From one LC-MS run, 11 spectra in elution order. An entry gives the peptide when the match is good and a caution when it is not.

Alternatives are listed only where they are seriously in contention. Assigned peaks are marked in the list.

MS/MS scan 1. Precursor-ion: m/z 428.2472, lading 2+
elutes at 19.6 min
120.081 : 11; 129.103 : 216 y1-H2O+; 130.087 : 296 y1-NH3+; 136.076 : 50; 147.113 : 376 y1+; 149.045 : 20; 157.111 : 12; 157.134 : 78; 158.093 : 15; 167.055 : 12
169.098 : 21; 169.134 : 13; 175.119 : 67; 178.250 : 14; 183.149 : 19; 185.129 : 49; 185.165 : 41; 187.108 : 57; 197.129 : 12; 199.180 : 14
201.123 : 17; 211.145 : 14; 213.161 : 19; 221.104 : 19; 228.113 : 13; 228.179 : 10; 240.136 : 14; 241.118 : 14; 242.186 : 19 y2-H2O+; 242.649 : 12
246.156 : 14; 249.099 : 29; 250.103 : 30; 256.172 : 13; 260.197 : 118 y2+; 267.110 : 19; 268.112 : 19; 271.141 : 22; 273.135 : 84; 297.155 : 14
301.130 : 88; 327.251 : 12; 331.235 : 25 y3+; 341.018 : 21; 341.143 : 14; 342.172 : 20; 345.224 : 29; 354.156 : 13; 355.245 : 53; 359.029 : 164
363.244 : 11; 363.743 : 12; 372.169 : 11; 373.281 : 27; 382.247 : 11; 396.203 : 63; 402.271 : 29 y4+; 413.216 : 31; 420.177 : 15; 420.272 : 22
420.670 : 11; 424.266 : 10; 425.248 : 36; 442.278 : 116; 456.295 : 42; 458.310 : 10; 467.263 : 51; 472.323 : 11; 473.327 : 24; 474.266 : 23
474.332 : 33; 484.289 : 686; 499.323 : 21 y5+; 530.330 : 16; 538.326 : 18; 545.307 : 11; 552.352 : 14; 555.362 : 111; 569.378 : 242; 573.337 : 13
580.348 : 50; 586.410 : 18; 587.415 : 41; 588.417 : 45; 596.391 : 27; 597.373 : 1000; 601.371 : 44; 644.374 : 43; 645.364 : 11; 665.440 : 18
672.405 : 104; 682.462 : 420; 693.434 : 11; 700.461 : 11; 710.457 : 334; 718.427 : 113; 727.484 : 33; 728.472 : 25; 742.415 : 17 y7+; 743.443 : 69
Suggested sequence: INEPAAIK (confidence 85%) or YHPLVAR (confidence 5%)
The fragments do not clearly separate these candidates.
Theoretical neutral mass: 854.4862 Da
Mass error: -7.4 ppm
Matched intensity: 17%
Neutral mass: 854.480 Da
Residues whose order the peaks leave open: N2-E3
Looks chimeric with: RVVELIK (2+), giving 355.245: b3+; 373.281: y3+; 484.289: b4+; 597.373: b5+; 700.461: y6+; 710.457: b6+

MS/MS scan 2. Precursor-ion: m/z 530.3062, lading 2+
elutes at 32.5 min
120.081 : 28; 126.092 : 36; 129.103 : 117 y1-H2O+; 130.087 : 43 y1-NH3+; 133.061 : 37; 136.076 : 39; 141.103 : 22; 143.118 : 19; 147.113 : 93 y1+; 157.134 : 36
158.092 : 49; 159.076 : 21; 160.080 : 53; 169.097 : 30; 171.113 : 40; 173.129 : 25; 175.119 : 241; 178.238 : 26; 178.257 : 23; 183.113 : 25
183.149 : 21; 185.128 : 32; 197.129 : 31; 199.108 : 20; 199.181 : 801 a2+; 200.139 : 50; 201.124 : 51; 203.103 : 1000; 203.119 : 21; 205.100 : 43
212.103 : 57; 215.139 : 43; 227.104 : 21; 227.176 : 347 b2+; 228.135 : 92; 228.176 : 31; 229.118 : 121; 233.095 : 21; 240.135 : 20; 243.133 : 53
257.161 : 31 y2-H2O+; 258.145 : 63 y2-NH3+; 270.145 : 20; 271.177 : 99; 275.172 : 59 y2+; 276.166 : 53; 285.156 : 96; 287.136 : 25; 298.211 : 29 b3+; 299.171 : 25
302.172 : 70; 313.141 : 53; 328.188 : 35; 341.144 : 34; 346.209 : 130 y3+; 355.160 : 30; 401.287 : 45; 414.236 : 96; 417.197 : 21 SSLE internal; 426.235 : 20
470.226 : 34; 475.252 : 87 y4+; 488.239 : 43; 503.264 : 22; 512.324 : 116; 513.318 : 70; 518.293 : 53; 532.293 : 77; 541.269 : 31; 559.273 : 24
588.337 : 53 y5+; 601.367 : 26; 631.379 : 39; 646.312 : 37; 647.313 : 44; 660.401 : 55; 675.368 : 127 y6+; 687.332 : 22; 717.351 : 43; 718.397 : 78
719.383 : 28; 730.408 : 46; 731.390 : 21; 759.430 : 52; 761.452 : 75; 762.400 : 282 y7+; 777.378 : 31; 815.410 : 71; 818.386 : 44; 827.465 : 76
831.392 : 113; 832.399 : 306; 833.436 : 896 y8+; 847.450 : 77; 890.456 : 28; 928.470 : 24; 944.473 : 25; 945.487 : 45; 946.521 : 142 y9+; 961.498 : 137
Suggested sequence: LLASSLEAQK (confidence 99%)
Theoretical neutral mass: 1058.5972 Da
Mass error: +0.6 ppm
Matched intensity: 39%
Neutral mass: 1058.598 Da
Residues whose order the peaks leave open: none

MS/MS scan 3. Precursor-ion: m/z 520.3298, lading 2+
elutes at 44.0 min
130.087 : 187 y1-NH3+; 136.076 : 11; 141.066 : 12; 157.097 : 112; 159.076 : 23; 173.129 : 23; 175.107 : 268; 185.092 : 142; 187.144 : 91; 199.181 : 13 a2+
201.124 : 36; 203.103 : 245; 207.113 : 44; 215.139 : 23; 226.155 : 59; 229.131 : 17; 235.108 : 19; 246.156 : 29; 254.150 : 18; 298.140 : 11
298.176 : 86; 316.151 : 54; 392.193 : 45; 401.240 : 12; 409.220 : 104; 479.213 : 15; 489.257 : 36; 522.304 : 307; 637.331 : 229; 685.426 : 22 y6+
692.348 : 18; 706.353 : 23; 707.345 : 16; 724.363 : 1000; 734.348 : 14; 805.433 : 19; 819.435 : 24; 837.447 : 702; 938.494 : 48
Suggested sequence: LLQPTLQVK (confidence 60%) or other (confidence 40%)
Neutral mass: 1038.645 Da
Looks chimeric with: TTISDIYAR (2+), giving 203.103: b2+; 246.156: y2+; 409.220: y3+; 522.304: y4+; 637.331: y5+; 724.363: y6+; 837.447: y7+; 938.494: y8+

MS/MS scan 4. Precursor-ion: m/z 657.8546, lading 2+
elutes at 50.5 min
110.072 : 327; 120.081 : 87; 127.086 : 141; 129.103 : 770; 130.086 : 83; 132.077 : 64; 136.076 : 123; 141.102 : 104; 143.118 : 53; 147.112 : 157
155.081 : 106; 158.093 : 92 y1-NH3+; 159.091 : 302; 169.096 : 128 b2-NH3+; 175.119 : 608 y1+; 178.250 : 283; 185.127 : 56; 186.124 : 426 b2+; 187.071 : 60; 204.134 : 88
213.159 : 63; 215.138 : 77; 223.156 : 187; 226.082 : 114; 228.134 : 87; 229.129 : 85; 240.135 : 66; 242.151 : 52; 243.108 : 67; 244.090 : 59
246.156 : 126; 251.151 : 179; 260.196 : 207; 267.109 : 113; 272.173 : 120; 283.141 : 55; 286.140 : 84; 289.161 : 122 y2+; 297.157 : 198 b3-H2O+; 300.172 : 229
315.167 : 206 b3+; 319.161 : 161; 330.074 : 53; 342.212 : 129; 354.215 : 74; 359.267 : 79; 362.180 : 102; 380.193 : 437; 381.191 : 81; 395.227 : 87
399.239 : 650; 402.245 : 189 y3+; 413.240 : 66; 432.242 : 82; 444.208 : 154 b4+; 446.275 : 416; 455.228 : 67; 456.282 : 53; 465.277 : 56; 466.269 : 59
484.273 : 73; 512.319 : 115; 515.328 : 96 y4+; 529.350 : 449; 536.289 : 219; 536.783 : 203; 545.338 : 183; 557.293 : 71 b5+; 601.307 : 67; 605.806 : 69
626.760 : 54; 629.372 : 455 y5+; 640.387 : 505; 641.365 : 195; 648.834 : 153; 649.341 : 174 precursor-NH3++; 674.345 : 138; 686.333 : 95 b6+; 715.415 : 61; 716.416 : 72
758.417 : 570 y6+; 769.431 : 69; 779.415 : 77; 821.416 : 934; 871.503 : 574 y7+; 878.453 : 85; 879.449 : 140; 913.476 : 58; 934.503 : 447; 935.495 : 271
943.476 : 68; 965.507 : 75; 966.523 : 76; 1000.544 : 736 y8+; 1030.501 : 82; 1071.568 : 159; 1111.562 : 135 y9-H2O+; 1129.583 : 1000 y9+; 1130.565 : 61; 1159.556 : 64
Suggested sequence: GKEELENLLNR (confidence 99%)
Theoretical neutral mass: 1313.6939 Da
Mass error: +0.5 ppm
Matched intensity: 32%
Neutral mass: 1313.695 Da
Residues whose order the peaks leave open: G1-K2

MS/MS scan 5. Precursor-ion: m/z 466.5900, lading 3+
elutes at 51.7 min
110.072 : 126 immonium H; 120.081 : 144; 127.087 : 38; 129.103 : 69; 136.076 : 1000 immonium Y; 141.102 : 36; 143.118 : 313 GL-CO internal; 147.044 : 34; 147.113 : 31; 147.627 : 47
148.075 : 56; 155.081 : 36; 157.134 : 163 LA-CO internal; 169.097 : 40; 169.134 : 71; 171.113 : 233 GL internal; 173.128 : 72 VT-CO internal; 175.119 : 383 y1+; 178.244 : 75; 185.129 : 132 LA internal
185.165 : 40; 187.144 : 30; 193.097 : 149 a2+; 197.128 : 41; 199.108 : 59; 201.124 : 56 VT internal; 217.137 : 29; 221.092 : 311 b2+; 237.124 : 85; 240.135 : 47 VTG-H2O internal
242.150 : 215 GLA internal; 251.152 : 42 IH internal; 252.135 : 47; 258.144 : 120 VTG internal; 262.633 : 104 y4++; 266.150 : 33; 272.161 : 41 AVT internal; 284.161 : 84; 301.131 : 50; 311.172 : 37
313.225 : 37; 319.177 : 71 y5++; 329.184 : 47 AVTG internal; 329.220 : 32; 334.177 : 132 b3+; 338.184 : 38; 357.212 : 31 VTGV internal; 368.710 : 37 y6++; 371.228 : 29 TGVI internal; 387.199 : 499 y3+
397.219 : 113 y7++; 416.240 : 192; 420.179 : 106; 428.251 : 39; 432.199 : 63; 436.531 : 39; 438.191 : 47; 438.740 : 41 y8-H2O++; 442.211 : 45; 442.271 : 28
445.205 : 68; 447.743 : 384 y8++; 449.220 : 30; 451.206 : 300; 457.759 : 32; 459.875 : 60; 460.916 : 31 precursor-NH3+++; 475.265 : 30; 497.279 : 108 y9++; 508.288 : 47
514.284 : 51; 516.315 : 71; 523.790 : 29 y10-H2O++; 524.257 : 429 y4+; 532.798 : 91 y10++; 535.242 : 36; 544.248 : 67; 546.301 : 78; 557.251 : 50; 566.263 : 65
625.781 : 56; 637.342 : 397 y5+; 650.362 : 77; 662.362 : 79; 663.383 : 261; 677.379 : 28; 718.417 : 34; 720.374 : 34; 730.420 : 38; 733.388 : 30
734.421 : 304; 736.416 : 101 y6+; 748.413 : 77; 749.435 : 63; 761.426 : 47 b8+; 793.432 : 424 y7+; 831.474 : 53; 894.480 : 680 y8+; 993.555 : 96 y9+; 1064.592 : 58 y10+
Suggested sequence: YGLAVTGVIHPDR (confidence 99%)
Theoretical neutral mass: 1396.7463 Da
Mass error: +1.3 ppm
Matched intensity: 65%
Neutral mass: 1396.748 Da
Residues whose order the peaks leave open: Y1-G2, P11-D12
Looks chimeric with: TPAFELVR (2+), giving 199.108: b2+; 516.315: y4+; 663.383: y5+; 734.421: y6+; 831.474: y7+

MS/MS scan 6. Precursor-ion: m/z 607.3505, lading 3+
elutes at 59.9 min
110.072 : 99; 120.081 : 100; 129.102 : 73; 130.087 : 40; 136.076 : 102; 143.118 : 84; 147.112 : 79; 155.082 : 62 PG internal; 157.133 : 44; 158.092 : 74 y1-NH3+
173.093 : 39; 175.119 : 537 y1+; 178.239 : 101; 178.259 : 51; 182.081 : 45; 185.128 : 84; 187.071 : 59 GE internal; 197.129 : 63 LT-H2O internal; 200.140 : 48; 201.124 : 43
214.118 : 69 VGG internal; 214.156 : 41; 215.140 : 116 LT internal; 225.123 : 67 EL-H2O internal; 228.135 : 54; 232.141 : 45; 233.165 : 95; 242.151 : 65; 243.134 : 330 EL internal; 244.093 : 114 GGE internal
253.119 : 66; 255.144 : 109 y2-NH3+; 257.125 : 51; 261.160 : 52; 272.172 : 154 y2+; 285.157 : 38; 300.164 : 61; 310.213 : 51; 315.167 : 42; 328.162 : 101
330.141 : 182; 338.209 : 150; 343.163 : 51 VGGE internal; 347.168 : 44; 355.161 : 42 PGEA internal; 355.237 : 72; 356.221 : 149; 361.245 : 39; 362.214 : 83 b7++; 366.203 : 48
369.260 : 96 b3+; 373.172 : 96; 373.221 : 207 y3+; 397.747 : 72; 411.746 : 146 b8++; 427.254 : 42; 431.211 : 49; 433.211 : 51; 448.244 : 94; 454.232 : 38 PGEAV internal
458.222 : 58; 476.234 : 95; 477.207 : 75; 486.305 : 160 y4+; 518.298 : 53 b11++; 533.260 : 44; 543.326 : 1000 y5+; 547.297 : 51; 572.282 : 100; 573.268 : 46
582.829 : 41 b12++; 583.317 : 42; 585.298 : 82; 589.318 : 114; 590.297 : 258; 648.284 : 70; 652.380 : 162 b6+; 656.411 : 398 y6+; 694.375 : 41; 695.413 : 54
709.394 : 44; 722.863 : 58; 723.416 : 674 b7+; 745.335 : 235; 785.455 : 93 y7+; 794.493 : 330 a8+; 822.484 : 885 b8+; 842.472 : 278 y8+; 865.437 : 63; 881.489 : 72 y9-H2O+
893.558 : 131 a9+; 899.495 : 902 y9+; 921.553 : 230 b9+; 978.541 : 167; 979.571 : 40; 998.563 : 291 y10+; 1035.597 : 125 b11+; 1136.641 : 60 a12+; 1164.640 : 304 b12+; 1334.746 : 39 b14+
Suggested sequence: VIRPGEAVVGGELGLTPR (confidence 99%)
Theoretical neutral mass: 1819.0316 Da
Mass error: -1.0 ppm
Matched intensity: 65%
Neutral mass: 1819.030 Da
Residues whose order the peaks leave open: V1-R3, P4-E6
Looks chimeric with: AGGFNPHLALVPDGEEAK (3+), giving 147.112: y1+; 476.234: y4+; 533.260: y5+; 648.284: y6+; 745.335: y7+; 865.437: b9+

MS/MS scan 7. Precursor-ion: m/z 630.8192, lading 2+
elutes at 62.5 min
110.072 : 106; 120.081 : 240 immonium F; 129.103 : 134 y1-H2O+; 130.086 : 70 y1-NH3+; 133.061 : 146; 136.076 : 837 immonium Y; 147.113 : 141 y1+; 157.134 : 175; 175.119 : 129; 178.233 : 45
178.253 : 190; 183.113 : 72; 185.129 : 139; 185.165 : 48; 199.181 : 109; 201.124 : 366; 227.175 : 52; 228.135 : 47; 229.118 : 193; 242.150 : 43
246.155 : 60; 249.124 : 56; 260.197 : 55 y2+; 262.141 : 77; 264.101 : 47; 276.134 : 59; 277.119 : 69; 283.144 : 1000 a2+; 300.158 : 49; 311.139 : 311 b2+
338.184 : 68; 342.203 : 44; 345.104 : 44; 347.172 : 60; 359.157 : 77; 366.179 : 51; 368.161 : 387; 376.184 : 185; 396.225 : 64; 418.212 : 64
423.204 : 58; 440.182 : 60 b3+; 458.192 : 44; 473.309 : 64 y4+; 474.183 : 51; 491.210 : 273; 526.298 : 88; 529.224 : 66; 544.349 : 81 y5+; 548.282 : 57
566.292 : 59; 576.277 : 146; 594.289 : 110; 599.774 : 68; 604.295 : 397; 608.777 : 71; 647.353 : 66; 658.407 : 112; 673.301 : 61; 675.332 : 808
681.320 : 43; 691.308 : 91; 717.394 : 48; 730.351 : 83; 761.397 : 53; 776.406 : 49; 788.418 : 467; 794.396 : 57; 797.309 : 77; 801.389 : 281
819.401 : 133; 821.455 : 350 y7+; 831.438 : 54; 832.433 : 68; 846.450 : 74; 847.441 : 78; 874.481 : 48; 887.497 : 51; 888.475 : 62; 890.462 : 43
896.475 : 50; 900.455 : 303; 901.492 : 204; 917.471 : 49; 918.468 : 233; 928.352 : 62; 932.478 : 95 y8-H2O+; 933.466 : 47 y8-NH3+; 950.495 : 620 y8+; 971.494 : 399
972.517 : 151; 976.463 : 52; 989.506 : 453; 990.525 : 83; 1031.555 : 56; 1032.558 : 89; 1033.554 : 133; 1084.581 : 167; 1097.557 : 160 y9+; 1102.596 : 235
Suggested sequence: YFEYNANVLK (confidence 99%)
Theoretical neutral mass: 1259.6186 Da
Mass error: +4.1 ppm
Matched intensity: 29%
Neutral mass: 1259.624 Da
Residues whose order the peaks leave open: Y4-N5, N7-V8
Looks chimeric with: EVVEHPGAVAIIALDNDK (3+), giving 229.118: b2+; 262.141: y2+; 376.184: y3+; 491.210: y4+; 594.289: b5+; 604.295: y5+; 675.332: y6+; 788.418: y7+; 819.401: b8+; 918.468: b9+; 989.506: b10+; 1102.596: b11+

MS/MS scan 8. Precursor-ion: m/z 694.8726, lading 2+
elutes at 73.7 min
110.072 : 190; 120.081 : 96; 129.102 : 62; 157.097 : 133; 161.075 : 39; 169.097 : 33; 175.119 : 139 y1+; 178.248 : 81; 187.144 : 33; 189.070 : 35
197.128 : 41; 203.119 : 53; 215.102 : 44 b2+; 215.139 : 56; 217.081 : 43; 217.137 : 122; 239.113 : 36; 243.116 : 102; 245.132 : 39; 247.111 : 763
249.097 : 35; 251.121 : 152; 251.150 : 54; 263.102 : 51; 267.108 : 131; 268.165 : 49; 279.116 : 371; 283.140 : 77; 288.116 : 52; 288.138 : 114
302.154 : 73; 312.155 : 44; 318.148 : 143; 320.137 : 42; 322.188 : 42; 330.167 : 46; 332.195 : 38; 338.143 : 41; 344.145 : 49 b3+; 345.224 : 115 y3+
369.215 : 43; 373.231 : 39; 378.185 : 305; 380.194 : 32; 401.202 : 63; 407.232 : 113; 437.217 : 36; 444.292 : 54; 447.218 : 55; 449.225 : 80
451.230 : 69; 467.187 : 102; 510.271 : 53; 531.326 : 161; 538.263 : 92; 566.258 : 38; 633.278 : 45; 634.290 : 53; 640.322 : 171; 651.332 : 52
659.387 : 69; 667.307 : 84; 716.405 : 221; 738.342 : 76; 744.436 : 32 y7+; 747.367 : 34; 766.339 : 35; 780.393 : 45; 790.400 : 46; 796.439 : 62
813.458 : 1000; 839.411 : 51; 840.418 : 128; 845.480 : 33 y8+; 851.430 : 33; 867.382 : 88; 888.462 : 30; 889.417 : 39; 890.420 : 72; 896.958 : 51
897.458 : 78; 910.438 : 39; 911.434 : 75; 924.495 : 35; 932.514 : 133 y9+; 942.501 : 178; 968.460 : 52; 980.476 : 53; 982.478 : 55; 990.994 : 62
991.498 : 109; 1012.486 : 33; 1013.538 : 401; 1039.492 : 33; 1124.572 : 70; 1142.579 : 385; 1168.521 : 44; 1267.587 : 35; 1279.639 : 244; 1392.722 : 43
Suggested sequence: VDEISTSLQALGR (confidence 90%)
Theoretical neutral mass: 1387.7307 Da
Mass error: -0.0 ppm
Matched intensity: 6%
Source protein: Lumazine-binding domain protein (Moth_0342, Q2RLL3)
Protein positions: 74-86
Neutral mass: 1387.731 Da
Residues whose order the peaks leave open: V1-D2, S7-A10, L11-G12
Looks chimeric with: VGMLTDALHEAEPGQSVGIR (3+), giving 157.097: b2+; 288.138: b3+; 444.292: y4+; 531.326: y5+; 659.387: y6+; 716.405: y7+; 813.458: y8+; 942.501: y9+; 1013.538: y10+; 1142.579: y11+; 1279.639: y12+; 1392.722: y13+

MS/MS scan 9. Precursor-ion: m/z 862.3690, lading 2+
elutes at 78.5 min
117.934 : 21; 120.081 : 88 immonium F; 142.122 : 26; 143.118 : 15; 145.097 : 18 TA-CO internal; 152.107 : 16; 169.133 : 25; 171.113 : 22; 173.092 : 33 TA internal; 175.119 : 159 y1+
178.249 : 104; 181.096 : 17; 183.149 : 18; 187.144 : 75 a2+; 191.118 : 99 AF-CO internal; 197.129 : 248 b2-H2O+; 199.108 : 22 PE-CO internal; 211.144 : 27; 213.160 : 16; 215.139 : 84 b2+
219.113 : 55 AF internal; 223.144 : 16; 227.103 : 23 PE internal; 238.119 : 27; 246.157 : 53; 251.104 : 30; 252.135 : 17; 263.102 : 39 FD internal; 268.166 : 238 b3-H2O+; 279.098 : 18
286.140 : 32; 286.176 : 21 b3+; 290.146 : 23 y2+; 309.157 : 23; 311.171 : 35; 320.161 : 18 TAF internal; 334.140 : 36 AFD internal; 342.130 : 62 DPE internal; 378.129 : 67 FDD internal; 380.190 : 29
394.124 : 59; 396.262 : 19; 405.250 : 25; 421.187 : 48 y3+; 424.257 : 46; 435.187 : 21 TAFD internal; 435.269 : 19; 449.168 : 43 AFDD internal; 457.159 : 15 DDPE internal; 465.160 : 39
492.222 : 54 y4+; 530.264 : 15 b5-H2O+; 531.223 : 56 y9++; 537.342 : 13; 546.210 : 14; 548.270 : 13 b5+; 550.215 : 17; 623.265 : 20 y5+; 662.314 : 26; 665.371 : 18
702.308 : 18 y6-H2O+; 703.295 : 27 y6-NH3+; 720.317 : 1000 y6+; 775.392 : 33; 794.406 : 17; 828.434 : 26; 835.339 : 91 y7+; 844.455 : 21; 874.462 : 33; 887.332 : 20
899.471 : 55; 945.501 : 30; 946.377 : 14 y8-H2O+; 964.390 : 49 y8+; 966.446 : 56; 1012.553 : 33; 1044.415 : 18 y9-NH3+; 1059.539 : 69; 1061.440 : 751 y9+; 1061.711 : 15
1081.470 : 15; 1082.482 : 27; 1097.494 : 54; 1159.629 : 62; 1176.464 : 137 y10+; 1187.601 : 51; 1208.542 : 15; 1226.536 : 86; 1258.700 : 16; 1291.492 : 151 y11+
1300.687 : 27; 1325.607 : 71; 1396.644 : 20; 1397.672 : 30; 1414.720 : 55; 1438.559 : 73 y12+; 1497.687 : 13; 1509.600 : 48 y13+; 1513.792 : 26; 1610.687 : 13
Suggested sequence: LTAFDDPEDPMAMDR (confidence 99%)
Theoretical neutral mass: 1722.7229 Da
Mass error: +0.3 ppm
Matched intensity: 69%
Source protein: Cysteine-rich domain-containing protein (Moth_0810, Q2RKB1)
Protein positions: 158-172
Neutral mass: 1722.723 Da
Residues whose order the peaks leave open: L1-T2
Looks chimeric with: IPVNLQNAVIATEDAR (2+), giving 211.144: b2+; 246.157: y2+; 424.257: b4+; 537.342: b5+; 662.314: y6+; 775.392: y7+; 874.462: y8+; 945.501: y9+; 1059.539: y10+; 1187.601: y11+; 1300.687: y12+; 1513.792: y14+

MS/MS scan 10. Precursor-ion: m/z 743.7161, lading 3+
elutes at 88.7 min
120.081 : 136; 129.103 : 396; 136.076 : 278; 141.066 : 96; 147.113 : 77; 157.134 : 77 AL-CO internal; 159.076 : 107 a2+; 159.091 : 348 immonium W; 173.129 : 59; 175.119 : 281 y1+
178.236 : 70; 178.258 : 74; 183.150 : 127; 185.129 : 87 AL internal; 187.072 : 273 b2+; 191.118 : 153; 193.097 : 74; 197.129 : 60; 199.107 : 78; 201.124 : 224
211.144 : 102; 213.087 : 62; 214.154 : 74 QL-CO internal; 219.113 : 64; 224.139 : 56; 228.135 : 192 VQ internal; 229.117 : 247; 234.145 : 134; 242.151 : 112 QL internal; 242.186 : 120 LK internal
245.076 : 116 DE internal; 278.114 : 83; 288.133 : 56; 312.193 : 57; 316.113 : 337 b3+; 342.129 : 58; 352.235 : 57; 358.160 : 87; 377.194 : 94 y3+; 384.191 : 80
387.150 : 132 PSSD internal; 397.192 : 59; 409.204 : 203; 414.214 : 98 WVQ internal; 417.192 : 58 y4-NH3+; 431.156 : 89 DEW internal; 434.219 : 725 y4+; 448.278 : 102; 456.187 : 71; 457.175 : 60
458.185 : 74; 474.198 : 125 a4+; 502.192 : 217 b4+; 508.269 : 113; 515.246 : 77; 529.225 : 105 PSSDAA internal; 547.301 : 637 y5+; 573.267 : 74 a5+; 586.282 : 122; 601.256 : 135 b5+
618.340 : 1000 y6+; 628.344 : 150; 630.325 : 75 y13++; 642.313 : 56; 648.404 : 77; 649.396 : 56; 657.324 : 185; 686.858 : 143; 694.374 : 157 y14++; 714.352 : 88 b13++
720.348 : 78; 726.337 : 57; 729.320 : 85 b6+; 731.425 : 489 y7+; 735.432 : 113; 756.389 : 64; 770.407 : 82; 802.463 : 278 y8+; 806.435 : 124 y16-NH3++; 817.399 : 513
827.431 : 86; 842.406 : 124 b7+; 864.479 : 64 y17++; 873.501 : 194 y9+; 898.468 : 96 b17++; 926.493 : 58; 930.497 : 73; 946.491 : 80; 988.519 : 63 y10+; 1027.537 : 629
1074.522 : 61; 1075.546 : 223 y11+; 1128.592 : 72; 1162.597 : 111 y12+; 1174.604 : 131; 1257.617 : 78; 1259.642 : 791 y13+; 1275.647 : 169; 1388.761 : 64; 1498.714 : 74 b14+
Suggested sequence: ADEWVQLKPSSDAALALGMAR (confidence 99%)
Theoretical neutral mass: 2228.1260 Da
Mass error: +0.2 ppm
Matched intensity: 55%
Neutral mass: 2228.126 Da
Residues whose order the peaks leave open: A1-D2, M19-A20

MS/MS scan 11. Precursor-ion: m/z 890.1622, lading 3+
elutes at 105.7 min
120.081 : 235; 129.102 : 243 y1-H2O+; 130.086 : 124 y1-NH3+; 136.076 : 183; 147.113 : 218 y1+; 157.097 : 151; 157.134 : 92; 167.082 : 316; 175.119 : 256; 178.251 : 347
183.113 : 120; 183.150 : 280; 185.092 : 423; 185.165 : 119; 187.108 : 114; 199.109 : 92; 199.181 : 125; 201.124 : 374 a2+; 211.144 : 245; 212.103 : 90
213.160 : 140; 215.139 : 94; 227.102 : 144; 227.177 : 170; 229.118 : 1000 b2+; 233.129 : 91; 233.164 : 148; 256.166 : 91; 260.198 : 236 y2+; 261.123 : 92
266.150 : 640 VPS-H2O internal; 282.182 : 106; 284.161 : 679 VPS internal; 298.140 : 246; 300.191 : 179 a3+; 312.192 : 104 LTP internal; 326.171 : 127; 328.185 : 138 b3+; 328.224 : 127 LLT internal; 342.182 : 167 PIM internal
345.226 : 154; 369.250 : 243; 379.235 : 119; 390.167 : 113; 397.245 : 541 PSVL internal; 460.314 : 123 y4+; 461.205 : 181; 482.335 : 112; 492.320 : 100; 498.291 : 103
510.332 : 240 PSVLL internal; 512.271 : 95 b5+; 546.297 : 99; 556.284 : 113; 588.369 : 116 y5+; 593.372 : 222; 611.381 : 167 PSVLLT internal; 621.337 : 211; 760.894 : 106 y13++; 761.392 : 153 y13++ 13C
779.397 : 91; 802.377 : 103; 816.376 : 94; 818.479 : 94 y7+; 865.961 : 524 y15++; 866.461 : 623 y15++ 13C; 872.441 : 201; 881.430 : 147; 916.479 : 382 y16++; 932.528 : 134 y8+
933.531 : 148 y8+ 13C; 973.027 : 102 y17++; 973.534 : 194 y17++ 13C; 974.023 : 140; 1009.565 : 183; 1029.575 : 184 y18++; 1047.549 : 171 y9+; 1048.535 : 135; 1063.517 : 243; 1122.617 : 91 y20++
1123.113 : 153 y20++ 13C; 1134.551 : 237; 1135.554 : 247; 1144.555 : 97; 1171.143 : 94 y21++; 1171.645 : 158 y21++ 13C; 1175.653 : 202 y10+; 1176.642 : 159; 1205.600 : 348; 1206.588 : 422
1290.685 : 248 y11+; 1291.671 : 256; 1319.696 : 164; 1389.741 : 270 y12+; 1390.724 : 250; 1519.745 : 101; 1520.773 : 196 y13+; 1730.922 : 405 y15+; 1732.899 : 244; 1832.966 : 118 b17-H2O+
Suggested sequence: IDVPSVLLTPIMVDKDNMVQTVIK (confidence 99%)
Theoretical neutral mass: 2667.4591 Da
Mass error: +2.1 ppm
Matched intensity: 50%
Source protein: D-xylose-binding periplasmic protein (Moth_2022, Q2RGX1)
Protein positions: 321-344
Neutral mass: 2667.465 Da
Residues whose order the peaks leave open: I1-D2, P10-I11, M18-V19, T21-V22

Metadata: Organism(s): Moorella thermoacetica ATCC 39073. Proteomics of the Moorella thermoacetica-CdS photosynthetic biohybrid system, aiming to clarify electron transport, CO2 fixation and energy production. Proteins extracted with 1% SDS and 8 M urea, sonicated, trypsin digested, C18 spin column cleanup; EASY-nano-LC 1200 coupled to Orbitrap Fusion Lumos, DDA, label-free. The sample: strain: ATCC 39073. Protease for the digest: trypsin. Instrument and fragmentation method: Orbitrap Fusion Lumos, HCD.